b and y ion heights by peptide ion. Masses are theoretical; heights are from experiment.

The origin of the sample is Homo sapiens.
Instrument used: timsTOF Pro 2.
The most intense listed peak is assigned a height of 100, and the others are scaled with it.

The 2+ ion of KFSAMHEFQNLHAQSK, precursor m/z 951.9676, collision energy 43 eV
• 362.203:100 <y3>
• 565.280:63 <b5>
• 702.339:77 <b6>
• 925.485:57 <y8>
• 1333.636:44 <b11>
• 1469.695:73 <y12>

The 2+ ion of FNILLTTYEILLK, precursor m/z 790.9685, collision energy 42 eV
• 262.119:81 <b2>
• 375.203:52 <b3>
• 488.287:100 <b4>
• 601.371:53 <b5>
• 615.408:45 <y5>
• 879.519:15 <y7>
• 980.566:43 <y8>
• 1093.650:13 <y9>
• 1206.734:45 <y10>
• 1319.818:36 <y11>

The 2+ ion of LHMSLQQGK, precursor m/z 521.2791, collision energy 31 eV
• 204.134:62 <y2>
• 251.150:93 <b2>
• 332.193:79 <y3>
• 382.191:66 <b3>
• 460.251:45 <y4>
• 469.223:62 <b4>
• 573.336:41 <y5>
• 582.307:51 <b5>
• 660.367:100 <y6>
• 710.365:84 <b6>
• 791.408:77 <y7>
• 838.424:59 <b7>
• 928.467:36 <y8>

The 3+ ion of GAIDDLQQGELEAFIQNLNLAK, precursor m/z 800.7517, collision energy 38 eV
• 331.234:68 <y3>
• 445.277:58 <y4>
• 472.204:43 <b5>
• 558.361:74 <y5>
• 585.288:48 <b6>
• 672.404:63 <y6>
• 687.393:63 <y12^2>
• 713.346:74 <b7>
• 800.462:37 <y7>
• 841.405:35 <b8>
• 844.454:44 <y15^2>
• 898.427:23 <b9>
• 908.484:100 <y16^2>
• 913.547:54 <y8>
• 965.026:46 <y17^2>
• 1027.469:29 <b10>
• 1060.615:51 <y9>
• 1131.652:39 <y10>
• 1140.553:48 <b11>
• 1260.695:43 <y11>
• 1269.596:32 <b12>
• 1340.633:37 <b13>
• 1373.779:31 <y12>

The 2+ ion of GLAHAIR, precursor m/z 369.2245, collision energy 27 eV
• 288.203:35 <y2>
• 359.240:54 <y3>
• 379.209:59 <b4>
• 450.246:21 <b5>
• 496.299:47 <y4>
• 567.336:100 <y5>

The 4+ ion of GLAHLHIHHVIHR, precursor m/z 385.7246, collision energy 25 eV
• 379.209:48 <b4>
• 524.330:53 <y4>
• 524.799:100 <y8^2>
• 661.389:84 <y5>
• 798.448:52 <y6>

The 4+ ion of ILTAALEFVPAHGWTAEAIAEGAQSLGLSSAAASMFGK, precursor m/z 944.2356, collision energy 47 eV
• 328.223:40 <b3>
• 470.297:34 <b5>
• 482.243:24 <y4>
• 569.275:35 <y5>
• 640.312:5 <y6>
• 663.840:38 <y14^2>
• 711.349:12 <y7>
• 712.424:29 <b7>
• 727.869:55 <y15^2>
• 782.387:26 <y8>
• 859.492:39 <b8>
• 869.419:27 <y9>
• 891.938:11 <y19^2>
• 939.991:44 <b18^2>
• 956.451:100 <y10>
• 958.561:27 <b9>
• 996.533:32 <b19^2>
• 1032.052:60 <b20^2>
• 1048.520:48 <y22^2>
• 1069.535:37 <y11>
• 1096.573:36 <b21^2>
• 1125.084:45 <b22^2>
• 1126.556:15 <y12>
• 1239.640:32 <y13>

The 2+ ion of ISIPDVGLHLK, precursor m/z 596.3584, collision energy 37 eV
• 201.123:13 <b2>
• 260.197:13 <y2>
• 397.256:15 <y3>
• 510.340:8 <y4>
• 567.361:18 <y5>
• 666.430:20 <y6>
• 781.457:33 <y7>
• 878.509:100 <y8>
• 991.594:5 <y9>
• 1078.625:10 <y10>

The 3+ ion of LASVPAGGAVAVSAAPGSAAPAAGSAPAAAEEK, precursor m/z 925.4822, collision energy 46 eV
• 272.160:15 <b3>
• 276.155:6 <y2>
• 358.185:4 <y7^2>
• 371.229:30 <b4>
• 393.703:8 <y8^2>
• 405.198:7 <y3>
• 437.219:11 <y9^2>
• 468.282:10 <b5>
• 476.235:16 <y4>
• 501.249:3 <y11^2>
• 536.767:5 <y12^2>
• 539.319:8 <b6>
• 547.272:15 <y5>
• 585.293:85 <y13^2>
• 596.340:7 <b7>
• 618.309:8 <y6>
• 620.812:23 <y14^2>
• 653.362:13 <b8>
• 656.331:5 <y15^2>
• 699.847:6 <y16^2>
• 715.362:65 <y7>
• 724.399:8 <b9>
• 728.357:4 <y17^2>
• 776.884:62 <y18^2>
• 786.399:24 <y8>
• 812.402:13 <y19^2>
• 823.467:30 <b10>
• 847.921:4 <y20^2>
• 873.431:21 <y9>
• 891.437:4 <y21^2>
• 894.504:23 <b11>
• 930.453:60 <y10>
• 940.971:5 <y22^2>
• 976.490:5 <y23^2>
• 993.573:21 <b12>
• 1001.490:33 <y11>
• 1061.542:4 <y25^2>
• 1072.527:11 <y12>
• 1080.605:6 <b13>
• 1118.564:4 <y27^2>
• 1151.642:6 <b14>
• 1169.580:100 <y13>
• 1202.609:12 <y29^2>
• 1222.679:27 <b15>
• 1240.617:16 <y14>
• 1311.654:5 <y15>
• 1319.732:5 <b16>
• 1376.753:2 <b17>
• 1398.686:5 <y16>
• 1455.707:4 <y17>
• 1463.785:4 <b18>
• 1534.822:6 <b19>
• 1552.760:11 <y18>
• 1605.859:6 <b20>
• 1623.797:4 <y19>
• 1694.834:4 <y20>

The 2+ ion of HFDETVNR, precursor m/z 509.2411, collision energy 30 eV
• 285.135:36 <b2>
• 400.162:23 <b3>
• 489.278:65 <y4>
• 529.204:27 <b4>
• 618.321:30 <y5>
• 630.252:28 <b5>
• 733.348:100 <y6>
• 843.363:35 <b7>
• 880.416:95 <y7>

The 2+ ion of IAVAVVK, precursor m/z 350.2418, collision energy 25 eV
• 246.181:85 <y2>
• 284.197:100 <b3>
• 345.250:86 <y3>
• 416.287:93 <y4>
• 515.355:91 <y5>
• 586.392:72 <y6>

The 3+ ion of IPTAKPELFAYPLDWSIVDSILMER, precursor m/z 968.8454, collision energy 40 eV
• 435.202:39 <y3>
• 499.289:46 <b9^2>
• 511.324:36 <b5>
• 534.808:10 <b10^2>
• 538.294:48 <y9^2>
• 548.286:42 <y4>
• 581.810:50 <y10^2>
• 616.340:92 <b11^2>
• 661.370:44 <y5>
• 664.866:50 <b12^2>
• 721.408:47 <b13^2>
• 737.419:20 <b7>
• 748.402:60 <y6>
• 778.922:43 <b14^2>
• 837.432:87 <y14^2>
• 850.503:30 <b8>
• 863.429:60 <y7>
• 871.961:100 <b15^2>
• 915.477:46 <b16^2>
• 962.498:94 <y8>
• 972.019:38 <b17^2>
• 997.572:29 <b9>
• 1021.554:31 <b18^2>
• 1068.609:16 <b10>
• 1075.582:26 <y9>
• 1079.067:41 <b19^2>
• 1122.583:28 <b20^2>
• 1162.614:55 <y10>
• 1231.672:23 <b11>
• 1301.187:33 <b23^2>
• 1347.696:49 <y23^2>
• 1348.693:29 <y11>
• 1365.709:38 <b24^2>
• 1463.720:29 <y12>
• 1673.857:28 <y14>

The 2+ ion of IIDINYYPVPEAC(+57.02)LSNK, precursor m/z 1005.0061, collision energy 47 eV
• 342.202:74 <b3>
• 569.329:86 <b5>
• 732.393:72 <b6>
• 918.435:22 <y8>
• 1114.556:100 <y10>
• 1277.620:60 <y11>
• 1554.726:41 <y13>

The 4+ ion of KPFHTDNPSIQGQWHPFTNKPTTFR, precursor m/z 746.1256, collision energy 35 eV
• 311.171:37 <y5^2>
• 373.223:86 <b3>
• 375.219:34 <y6^2>
• 420.704:33 <b7^2>
• 423.235:76 <y3>
• 469.230:32 <b8^2>
• 510.282:23 <b4>
• 512.746:100 <b9^2>
• 524.283:27 <y4>
• 569.288:36 <b10^2>
• 604.825:33 <y10^2>
• 611.330:25 <b5>
• 621.336:31 <y5>
• 633.317:57 <b11^2>
• 661.828:38 <b12^2>
• 673.354:51 <y11^2>
• 725.857:20 <b13^2>
• 726.357:24 <b6>
• 749.430:12 <y6>
• 766.394:42 <y12^2>
• 818.897:17 <b14^2>
• 830.423:14 <y13^2>
• 840.400:85 <b7>
• 858.934:28 <y14^2>
• 863.473:22 <y7>
• 887.426:17 <b15^2>
• 922.963:87 <y15^2>
• 964.521:26 <y8>
• 979.505:70 <y16^2>
• 1023.021:15 <y17^2>
• 1024.485:18 <b9>
• 1071.548:25 <y18^2>
• 1111.589:18 <y9>
• 1128.569:22 <y19^2>
• 1137.569:32 <b10>
• 1181.080:17 <b20^2>
• 1208.642:20 <y10>
• 1229.606:3 <b21^2>
• 1265.627:3 <b11>
• 1378.670:3 <y23^2>